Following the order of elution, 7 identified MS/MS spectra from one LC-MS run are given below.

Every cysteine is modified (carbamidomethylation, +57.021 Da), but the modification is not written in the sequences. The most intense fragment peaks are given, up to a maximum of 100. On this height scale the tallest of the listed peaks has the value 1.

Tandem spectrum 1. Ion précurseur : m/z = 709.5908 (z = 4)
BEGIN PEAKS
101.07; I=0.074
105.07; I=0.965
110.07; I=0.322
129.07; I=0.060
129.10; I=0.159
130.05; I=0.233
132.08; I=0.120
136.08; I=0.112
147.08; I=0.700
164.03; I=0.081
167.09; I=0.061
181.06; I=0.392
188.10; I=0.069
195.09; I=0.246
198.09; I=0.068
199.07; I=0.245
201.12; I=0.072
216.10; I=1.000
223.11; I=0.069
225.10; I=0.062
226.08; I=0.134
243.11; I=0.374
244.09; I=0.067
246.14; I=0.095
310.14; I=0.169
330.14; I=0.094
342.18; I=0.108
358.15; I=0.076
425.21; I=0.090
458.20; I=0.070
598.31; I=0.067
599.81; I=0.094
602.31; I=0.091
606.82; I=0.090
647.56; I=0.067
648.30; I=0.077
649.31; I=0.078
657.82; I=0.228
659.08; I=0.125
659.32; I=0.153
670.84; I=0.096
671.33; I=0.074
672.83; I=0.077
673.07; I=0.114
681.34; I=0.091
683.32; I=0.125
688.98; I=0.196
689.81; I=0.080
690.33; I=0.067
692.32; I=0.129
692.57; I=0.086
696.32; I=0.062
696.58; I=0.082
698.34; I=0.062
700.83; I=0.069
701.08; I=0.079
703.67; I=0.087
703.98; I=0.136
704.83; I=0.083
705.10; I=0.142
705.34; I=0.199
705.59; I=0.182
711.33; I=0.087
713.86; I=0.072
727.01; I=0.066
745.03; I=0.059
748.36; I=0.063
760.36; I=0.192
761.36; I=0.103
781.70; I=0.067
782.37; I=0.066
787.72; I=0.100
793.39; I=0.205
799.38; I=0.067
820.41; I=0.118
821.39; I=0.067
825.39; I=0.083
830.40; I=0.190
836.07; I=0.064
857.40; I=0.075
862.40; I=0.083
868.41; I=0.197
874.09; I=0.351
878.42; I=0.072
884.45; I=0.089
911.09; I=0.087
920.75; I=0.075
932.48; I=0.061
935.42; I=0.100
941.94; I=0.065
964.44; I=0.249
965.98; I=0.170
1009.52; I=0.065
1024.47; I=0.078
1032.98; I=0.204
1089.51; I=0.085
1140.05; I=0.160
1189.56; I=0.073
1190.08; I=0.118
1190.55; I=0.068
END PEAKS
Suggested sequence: SQNQVTIHSQDQEHGHKENKISYQ
Estimated probability: 0.99
Lower-ranked matches: -
Modified residues: none; Chemical formula: C118H183N39O43; Protein's organism: Homo sapiens; Observed mass: 2834.334 Da
Assignments:
216.10	b2
147.08	y1
243.11	internal QN
874.09	y22+++
110.07	imm. H
964.44	y16++
195.09	internal HG
199.07	b2-NH3
130.05	y1-NH3
793.39	y20+++
1032.98	y17++
705.34	parent-NH3++++
688.98	y17+++
760.36	y19+++
705.59	parent-NH3++++ isotope
310.14	y2
1140.05	y19++
705.10	parent-H2O++++
136.08	imm. Y
342.18	internal NQV
670.84	y11++
330.14	b3
602.31	y10++
1089.51	y18++
1024.47	y17-NH3++
101.07	imm. Q
1189.56	y20++
201.12	internal VT
458.20	b4
188.10	a2
198.09	b2-H2O
799.38	y13++
244.09	internal QD
1009.52	y8
836.07	y21+++
225.10	internal HS
167.09	internal HG-CO
129.07	y1-H2O

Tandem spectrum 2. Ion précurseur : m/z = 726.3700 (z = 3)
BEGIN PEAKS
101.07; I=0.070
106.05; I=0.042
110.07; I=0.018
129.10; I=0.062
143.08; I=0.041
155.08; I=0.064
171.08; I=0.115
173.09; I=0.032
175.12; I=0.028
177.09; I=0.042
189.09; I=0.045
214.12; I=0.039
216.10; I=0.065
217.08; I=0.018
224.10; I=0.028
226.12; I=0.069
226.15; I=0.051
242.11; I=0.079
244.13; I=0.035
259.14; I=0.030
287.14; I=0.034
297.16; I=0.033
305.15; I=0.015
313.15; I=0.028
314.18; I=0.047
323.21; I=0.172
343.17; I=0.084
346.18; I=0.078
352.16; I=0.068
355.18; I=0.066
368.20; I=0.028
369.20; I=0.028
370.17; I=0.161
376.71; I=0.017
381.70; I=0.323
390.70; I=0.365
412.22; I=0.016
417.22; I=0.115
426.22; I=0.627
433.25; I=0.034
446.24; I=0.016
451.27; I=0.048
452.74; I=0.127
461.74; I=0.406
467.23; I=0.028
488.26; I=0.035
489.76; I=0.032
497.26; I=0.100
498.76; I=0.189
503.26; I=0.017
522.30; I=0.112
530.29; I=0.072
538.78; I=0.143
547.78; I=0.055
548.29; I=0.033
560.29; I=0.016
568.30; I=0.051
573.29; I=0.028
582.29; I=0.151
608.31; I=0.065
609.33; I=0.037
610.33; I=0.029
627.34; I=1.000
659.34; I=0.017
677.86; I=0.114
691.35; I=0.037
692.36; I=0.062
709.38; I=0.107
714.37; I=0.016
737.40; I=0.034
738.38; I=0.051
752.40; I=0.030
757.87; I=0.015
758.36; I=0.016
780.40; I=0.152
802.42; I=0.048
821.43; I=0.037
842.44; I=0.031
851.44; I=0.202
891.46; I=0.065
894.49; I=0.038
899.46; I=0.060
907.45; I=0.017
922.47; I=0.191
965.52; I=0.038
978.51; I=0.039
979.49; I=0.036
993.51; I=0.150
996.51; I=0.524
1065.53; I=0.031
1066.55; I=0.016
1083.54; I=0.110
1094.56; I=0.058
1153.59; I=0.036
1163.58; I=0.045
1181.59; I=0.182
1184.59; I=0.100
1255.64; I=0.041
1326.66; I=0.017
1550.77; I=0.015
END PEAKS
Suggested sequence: ARDPPATAAAATSPGSQPPKQAS
Estimated probability: 0.99
Lower-ranked matches: -
Modified residues: none; Chemical formula: C91H149N29O33; Protein's organism: Homo sapiens; Observed mass: 2176.088 Da
Assignments:
627.34	y6
426.22	b9++
996.51	y10
461.74	b10++
390.70	b8++
381.70	b8-H2O++
851.44	b9
922.47	b10
498.76	y10++
1181.59	b13
323.21	internal PPK
370.17	internal PGSQ
780.40	b8
582.29	b13-H2O++
993.51	b11
538.78	b12-H2O++
452.74	b10-H2O++
171.08	internal TS-H2O
417.22	b9-H2O++
522.30	internal PPKQA
1083.54	y11
1184.59	y12
497.26	b11++
343.17	b3
242.11	internal SPG
346.18	b7-H2O++
530.29	y5
101.07	imm. Q
226.12	internal QP
355.18	b7++
216.10	internal SQ
608.31	b6
155.08	internal PG
899.46	y9
1094.56	b12
547.78	b12++
226.15	internal PK
738.38	y7-NH3
451.27	internal QPPK
314.18	y6++
189.09	internal TS
1163.58	b13-H2O
106.05	y1
177.09	y2
143.08	internal AA
1255.64	y13
214.12	internal AAA
978.51	y10-H2O
965.52	a11
609.33	y6-H2O
691.35	b7-H2O
1153.59	a13
244.13	internal ATA
488.26	b11-H2O++
737.40	y7-H2O
287.14	y3-H2O
489.76	y10-H2O++
173.09	internal AT
842.44	y8
1065.53	y11-H2O
369.20	y7-H2O++
313.15	internal SQP
224.10	internal SPG-H2O
1326.66	y14
659.34	b15-H2O++
1550.77	b17
305.15	y3

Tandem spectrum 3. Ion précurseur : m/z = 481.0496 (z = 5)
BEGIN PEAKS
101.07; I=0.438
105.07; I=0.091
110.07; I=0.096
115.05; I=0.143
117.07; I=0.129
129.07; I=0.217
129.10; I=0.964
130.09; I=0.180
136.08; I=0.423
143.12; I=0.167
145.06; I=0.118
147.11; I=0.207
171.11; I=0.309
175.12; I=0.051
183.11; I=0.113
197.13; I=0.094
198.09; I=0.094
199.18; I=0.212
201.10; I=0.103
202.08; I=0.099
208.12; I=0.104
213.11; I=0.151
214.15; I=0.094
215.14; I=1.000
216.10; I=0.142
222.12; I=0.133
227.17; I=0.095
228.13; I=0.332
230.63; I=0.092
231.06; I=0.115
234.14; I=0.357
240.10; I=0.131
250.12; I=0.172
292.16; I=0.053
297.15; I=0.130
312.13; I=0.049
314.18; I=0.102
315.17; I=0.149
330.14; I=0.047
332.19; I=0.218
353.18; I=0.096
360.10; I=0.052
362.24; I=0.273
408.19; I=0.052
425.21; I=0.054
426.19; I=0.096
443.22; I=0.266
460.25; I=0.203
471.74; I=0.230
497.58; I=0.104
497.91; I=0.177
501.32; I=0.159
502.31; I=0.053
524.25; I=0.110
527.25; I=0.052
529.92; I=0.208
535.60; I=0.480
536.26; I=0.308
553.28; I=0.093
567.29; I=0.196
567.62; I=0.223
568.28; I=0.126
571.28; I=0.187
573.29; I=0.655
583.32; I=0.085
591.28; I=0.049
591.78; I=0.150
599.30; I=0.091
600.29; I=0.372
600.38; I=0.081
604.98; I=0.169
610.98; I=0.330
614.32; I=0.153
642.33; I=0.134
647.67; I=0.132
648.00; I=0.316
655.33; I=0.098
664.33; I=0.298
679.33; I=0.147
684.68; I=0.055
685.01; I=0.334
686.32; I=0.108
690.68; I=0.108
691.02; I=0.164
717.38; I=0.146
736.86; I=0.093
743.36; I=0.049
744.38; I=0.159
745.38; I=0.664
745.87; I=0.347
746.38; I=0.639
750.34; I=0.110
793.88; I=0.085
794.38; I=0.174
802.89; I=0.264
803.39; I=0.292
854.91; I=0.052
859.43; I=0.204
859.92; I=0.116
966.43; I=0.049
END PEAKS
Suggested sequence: LGGSQQLLNYKQEGRDHDKSK
Estimated probability: 0.99
Lower-ranked matches: -
Modified residues: none; Chemical formula: C101H165N33O35; Protein's organism: Homo sapiens; Observed mass: 2400.212 Da
Assignments:
129.10	y1-H2O
573.29	y14+++
535.60	y13+++
101.07	imm. Q
136.08	imm. Y
600.29	y10++
234.14	y2
745.87	y12++
228.13	b3
610.98	y15+++
171.11	b2
536.26	y9++
664.33	y11++
803.39	y13++ isotope
362.24	y3
443.22	b5
802.89	y13++
471.74	y8++
199.18	internal LL-CO
147.11	y1
859.43	y14++
571.28	b6
130.09	y1-NH3
497.91	y12+++ isotope
794.38	y13-NH3++
143.12	a2
744.38	y19+++
614.32	y5
591.78	y10-NH3++
315.17	b4
115.05	internal GG
216.10	internal SQ
642.33	b17+++
297.15	b4-H2O
117.07	internal GS-CO
145.06	internal GS
497.58	y12+++
202.08	internal GGS
655.33	y11-H2O++
110.07	imm. H
426.19	b5-NH3
227.17	internal LL
198.09	internal SQ-H2O
736.86	y12-H2O++
553.28	b6-H2O
793.88	y13-H2O++
425.21	b5-H2O
292.16	internal YK
527.25	y9-H2O++
591.28	y10-H2O++
330.14	internal GGSQ

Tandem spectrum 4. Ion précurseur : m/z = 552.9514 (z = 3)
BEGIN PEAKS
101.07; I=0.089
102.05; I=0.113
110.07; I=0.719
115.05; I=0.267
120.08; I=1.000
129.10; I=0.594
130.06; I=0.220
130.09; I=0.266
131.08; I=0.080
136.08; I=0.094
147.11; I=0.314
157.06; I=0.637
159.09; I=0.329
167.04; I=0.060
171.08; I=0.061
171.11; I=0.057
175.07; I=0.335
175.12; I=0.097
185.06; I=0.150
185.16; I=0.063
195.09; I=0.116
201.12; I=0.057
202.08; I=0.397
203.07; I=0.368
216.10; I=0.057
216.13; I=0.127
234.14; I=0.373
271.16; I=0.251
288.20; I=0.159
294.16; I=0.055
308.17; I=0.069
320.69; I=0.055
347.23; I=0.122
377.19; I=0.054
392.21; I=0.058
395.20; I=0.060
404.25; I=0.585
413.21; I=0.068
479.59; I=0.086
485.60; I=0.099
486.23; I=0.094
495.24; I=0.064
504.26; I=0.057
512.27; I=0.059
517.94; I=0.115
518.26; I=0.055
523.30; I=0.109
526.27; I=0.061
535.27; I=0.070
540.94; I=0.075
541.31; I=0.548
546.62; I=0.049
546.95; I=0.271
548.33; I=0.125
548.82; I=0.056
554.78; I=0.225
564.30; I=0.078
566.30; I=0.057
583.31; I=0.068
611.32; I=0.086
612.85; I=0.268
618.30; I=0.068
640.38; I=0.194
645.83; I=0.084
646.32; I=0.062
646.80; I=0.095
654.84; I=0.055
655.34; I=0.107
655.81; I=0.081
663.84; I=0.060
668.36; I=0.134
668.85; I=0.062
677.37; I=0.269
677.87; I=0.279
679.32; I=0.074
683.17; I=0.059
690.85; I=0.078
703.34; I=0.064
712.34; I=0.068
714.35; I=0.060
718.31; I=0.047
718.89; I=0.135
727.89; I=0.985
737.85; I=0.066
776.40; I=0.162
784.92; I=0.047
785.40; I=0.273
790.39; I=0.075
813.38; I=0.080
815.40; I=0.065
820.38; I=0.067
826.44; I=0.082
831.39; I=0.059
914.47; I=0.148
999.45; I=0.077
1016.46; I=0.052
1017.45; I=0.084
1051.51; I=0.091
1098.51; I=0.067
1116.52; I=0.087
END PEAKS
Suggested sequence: SN(deam)TEERLWVHGLSK
Estimated probability: 0.99
Lower-ranked matches: -
Modified residues: deamidation on N2; Chemical formula: C72H113N21O24; Protein's organism: Homo sapiens; Observed mass: 1655.832 Da
Assignments:
727.89	y12++
110.07	imm. H
129.10	y1-H2O
404.25	y4
541.31	y5
234.14	y2
203.07	b2
175.07	a2
159.09	imm. W
147.11	y1
677.87	y11++ isotope
785.40	y13++
546.95	parent-H2O+++
677.37	y11++
612.85	y10++
130.09	y1-NH3
271.16	y5++
640.38	y6
776.40	y13-H2O++
185.06	b2-H2O
718.89	y12-H2O++
668.36	y11-H2O++
216.13	y2-H2O
548.33	y9++
347.23	y3
195.09	internal HG
102.05	imm. E
523.30	y5-H2O
485.60	y12+++
646.80	b11-H2O++
1116.52	b9
1017.45	b8
655.81	b11++
813.38	b7-H2O
999.45	b8-H2O
308.17	internal HGL
712.34	b12++
618.30	b10-H2O++
1098.51	b9-H2O
703.34	b12-H2O++
668.85	y11-NH3++
395.20	internal HGLS
831.39	b7
171.11	internal GL
201.12	internal LS
294.16	internal VHG
320.69	y6++
718.31	b6

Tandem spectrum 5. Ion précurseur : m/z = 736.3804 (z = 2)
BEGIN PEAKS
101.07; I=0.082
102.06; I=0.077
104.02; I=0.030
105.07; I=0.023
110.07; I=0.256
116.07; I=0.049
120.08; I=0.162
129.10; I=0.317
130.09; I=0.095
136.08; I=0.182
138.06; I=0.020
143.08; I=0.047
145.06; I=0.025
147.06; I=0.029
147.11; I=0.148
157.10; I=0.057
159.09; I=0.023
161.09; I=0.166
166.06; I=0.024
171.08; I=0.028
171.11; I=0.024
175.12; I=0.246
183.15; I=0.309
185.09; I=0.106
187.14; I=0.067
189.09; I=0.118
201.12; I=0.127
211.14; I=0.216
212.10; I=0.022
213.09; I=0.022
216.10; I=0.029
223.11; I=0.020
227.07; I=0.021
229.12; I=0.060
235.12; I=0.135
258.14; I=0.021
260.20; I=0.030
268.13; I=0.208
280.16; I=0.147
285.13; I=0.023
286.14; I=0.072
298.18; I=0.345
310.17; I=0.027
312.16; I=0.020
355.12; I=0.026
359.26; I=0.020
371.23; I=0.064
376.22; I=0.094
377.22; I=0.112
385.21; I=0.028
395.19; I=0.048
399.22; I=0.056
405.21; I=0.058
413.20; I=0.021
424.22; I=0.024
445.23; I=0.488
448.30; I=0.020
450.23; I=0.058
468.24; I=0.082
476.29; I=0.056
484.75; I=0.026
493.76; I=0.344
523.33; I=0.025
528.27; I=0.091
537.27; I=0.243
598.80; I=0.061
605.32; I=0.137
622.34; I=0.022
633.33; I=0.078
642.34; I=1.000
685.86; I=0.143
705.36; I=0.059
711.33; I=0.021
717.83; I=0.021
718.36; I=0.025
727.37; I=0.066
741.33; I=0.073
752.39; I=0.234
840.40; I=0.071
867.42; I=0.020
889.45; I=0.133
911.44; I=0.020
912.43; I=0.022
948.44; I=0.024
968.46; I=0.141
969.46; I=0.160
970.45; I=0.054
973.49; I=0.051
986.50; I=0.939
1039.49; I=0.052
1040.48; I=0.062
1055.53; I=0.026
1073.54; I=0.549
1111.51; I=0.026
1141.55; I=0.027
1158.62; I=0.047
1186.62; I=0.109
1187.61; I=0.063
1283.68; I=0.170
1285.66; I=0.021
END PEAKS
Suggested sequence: TSPISPHFTVTER
Estimated probability: 0.99
Lower-ranked matches: -
Modified residues: none; Chemical formula: C65H102N18O21; Protein's organism: Homo sapiens; Observed mass: 1470.746 Da
Assignments:
642.34	y11++
986.50	y8
1073.54	y9
445.23	y7++
298.18	internal SPI
493.76	y8++
183.15	internal PI-CO
110.07	imm. H
175.12	y1
537.27	y9++
752.39	y6
211.14	internal PI
268.13	b3-H2O
1283.68	y11
161.09	a2
120.08	imm. F
280.16	internal SPI-H2O
685.86	y12++
605.32	y5
235.12	internal PH
889.45	y7
201.12	internal IS
189.09	b2
1186.62	y10
185.09	internal SP
528.27	y9-H2O++
468.24	b5-H2O
633.33	y11-H2O++
102.06	imm. E
286.14	b3
727.37	parent-H2O++
371.23	a4
405.21	y3
157.10	internal SP-CO
399.22	b4
385.21	internal SPIS
171.08	b2-H2O
1055.53	y9-H2O
484.75	b9++
285.13	internal HF
258.14	a3
867.42	b8

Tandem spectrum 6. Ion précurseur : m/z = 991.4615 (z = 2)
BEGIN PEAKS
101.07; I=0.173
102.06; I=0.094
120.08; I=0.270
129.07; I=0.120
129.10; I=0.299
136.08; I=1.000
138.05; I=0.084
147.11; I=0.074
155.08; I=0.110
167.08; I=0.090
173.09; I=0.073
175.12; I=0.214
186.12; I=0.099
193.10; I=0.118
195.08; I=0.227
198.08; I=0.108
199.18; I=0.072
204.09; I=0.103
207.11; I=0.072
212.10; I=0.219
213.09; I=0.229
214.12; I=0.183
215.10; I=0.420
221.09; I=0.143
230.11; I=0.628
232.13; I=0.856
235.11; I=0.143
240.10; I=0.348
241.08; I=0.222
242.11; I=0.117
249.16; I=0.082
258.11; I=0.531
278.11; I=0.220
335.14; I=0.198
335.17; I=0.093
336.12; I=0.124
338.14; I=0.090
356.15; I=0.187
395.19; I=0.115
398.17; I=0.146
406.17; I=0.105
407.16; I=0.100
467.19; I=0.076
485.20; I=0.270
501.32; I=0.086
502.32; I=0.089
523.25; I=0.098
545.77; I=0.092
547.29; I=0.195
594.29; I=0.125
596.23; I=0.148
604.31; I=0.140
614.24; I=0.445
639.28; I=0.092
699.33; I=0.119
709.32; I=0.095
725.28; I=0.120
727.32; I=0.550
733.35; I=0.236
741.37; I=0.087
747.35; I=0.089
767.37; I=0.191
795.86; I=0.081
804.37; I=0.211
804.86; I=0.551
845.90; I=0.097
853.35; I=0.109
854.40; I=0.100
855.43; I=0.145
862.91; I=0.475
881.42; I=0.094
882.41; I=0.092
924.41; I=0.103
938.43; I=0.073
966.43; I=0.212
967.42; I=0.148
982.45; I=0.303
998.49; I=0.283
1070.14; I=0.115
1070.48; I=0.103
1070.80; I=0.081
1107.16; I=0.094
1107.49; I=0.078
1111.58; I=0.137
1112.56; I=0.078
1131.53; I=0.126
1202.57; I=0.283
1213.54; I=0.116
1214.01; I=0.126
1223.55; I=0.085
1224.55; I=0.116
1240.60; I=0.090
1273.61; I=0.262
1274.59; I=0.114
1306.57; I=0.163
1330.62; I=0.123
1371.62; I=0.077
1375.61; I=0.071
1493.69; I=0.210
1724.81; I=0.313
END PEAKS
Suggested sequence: QEPGSNEEIKEFAAGYNV
Estimated probability: 0.99
Lower-ranked matches: -
Modified residues: none; Chemical formula: C86H128N22O32; Protein's organism: Homo sapiens; Observed mass: 1980.908 Da
Assignments:
136.08	imm. Y
232.13	y2
230.11	a2
258.11	b2
862.91	y16++
614.24	internal PGSNEE
215.10	y2-NH3
240.10	b2-H2O
1724.81	y16
982.45	parent-H2O++
998.49	y9
485.20	internal PGSNE
120.08	imm. F
733.35	y13-H2O++
241.08	b2-NH3
278.11	internal YN
335.14	internal GYN
547.29	y10-H2O++
356.15	internal PGSN
214.12	y2-H2O
101.07	a1
596.23	b6-NH3
221.09	internal GY
1111.58	y10
594.29	y6
129.07	internal AG
725.28	b7-NH3
193.10	internal GY-CO
242.11	internal PGS
1224.55	b11-H2O isotope
395.19	y3
155.08	internal PG
406.17	internal AGYN
924.41	b17-NH3++
854.40	y16-NH3++
523.25	y5
102.06	imm. E
1223.55	b11-H2O

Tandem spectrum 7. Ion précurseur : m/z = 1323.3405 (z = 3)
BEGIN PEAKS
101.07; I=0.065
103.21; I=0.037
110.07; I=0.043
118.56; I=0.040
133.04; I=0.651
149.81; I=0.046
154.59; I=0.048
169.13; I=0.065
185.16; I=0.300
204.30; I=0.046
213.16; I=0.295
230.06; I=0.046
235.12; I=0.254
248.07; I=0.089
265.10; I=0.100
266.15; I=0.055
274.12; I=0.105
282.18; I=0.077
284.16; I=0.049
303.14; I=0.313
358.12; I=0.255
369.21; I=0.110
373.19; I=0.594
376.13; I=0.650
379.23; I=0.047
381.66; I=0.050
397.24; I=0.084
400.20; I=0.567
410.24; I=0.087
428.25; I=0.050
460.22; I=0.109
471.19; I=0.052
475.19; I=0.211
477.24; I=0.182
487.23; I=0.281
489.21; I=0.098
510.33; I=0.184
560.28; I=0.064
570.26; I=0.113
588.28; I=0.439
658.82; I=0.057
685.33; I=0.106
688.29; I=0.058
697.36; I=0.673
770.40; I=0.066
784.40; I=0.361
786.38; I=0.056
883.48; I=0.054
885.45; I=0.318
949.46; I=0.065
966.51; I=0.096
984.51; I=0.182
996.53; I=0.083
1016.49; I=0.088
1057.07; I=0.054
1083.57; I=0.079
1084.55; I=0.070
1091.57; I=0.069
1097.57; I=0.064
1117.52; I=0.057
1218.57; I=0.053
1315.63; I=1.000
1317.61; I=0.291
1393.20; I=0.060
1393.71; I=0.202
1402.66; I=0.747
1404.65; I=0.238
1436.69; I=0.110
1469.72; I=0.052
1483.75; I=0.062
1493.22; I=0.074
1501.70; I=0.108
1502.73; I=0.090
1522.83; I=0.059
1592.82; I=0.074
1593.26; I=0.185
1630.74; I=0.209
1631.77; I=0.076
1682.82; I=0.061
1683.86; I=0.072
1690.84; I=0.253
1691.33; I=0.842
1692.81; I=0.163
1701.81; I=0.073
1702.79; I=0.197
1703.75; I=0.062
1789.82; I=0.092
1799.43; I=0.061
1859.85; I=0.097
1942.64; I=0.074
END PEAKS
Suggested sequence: VLCSQPVSILSPNTLKEIEASAEVSPTTMTSPISPHF
Estimated probability: 0.99
Lower-ranked matches: -
Modified residues: only the fixed ones; Chemical formula: C174H283N43O58S2; Protein's organism: Homo sapiens; Observed mass: 3967.000 Da
Assignments:
1315.63	y12
1402.66	y13
697.36	y6
133.04	imm. C(cam)
376.13	internal CSQ
373.19	b3
400.20	y3
588.28	b5
784.40	b7
885.45	y8
303.14	y2
185.16	a2
213.16	b2
487.23	y4
358.12	internal CSQ-H2O
235.12	internal PH
1690.84	y32++
510.33	internal PVSIL
984.51	b9
570.26	b5-H2O
460.22	b4
685.33	b6
274.12	internal LC
489.21	internal LCSQ
1859.85	y18
966.51	b9-H2O
248.07	internal CS
1016.49	y9
397.24	internal PVSI
1592.82	b30++
1701.81	y16
101.07	imm. Q
560.28	a5
1117.52	y10
266.15	internal PVS-H2O
1218.57	y11
284.16	internal PVS
230.06	internal CS-H2O
110.07	imm. H

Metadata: Material from Homo sapiens was analysed. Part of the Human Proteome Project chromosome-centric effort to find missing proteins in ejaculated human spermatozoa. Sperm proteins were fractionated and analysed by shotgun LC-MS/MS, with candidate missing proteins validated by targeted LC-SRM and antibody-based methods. Recorded for this sample: material: ejaculated spermatozoa. The fragments were produced by HCD.